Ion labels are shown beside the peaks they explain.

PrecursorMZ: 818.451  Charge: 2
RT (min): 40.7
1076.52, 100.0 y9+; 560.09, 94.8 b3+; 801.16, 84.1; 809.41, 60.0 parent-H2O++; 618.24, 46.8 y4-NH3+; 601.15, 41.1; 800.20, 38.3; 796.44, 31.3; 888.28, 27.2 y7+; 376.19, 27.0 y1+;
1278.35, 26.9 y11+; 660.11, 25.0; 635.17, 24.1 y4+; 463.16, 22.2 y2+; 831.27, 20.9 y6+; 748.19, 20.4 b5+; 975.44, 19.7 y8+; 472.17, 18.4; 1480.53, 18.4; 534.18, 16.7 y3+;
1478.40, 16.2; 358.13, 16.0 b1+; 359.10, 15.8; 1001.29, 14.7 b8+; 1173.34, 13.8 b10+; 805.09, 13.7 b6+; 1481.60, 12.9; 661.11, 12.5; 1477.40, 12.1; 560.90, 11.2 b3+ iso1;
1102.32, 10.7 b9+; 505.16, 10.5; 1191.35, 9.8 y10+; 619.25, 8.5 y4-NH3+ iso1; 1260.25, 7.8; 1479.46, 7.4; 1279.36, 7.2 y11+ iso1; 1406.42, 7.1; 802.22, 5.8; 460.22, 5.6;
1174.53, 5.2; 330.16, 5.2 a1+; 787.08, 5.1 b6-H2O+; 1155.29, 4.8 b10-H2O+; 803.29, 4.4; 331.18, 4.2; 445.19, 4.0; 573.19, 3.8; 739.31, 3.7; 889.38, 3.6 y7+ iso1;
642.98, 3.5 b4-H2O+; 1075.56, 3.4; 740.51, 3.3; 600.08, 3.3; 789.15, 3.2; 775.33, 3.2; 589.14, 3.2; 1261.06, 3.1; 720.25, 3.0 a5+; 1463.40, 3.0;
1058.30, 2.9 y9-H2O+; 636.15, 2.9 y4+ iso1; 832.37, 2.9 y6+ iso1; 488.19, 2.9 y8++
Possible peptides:
* [TMT6plex]-QSDTSGPVTASK[TMT6plex] - 0.99
Modifications: a TMT 6/10/11-plex tag on the N-terminus and a TMT 6/10/11-plex tag on K12; Theoretical neutral mass: 1634.8881 Da; Protein: Huntingtin (Htt, P42859); Protein's organism: Mus musculus; Observed mass: 1634.887 Da

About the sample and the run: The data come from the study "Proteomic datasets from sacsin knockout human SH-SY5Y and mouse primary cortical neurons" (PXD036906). Source species: Mus musculus. Protease used: trypsin. Fragmentation: CID. The fragment scans are low resolution (about ±0.5 m/z).